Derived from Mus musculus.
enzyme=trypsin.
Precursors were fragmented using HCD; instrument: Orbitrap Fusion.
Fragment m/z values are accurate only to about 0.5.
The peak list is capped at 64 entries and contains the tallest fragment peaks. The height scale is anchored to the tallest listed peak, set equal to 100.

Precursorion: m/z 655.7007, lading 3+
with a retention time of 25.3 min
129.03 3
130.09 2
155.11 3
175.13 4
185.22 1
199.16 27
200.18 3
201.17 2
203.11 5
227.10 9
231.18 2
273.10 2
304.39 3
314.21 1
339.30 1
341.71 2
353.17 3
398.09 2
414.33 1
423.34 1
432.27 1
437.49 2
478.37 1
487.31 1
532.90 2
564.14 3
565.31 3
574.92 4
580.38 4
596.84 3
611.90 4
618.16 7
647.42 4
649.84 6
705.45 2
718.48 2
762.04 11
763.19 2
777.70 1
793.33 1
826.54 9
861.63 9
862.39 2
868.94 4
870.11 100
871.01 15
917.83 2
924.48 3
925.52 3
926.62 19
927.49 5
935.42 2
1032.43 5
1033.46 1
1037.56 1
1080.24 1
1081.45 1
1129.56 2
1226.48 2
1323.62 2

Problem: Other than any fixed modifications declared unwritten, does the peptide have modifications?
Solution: No, none.

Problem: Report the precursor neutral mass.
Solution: The m/z less the proton mass (1.00728), all multiplied by 3, is 1964.080 Da.

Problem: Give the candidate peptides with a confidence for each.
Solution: LLSESNERLQLHLKER (secure)

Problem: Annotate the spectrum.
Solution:
| m/z | ion |
|---|---|
| 175.13 | y1 |
| 199.16 | a2 |
| 227.10 | b2 |
| 273.10 | y4^2 |
| 304.39 | y2 |
| 341.71 | y5^2 |
| 580.38 | y14^3 |
| 596.84 | y9^2 |
| 618.16 | y15^3 |
| 649.84 | precursor-H2O^3 |
| 718.48 | y11^2 |
| 762.04 | y12^2 |
| 826.54 | y13^2 |
| 870.11 | y14^2 |
| 926.62 | y15^2 |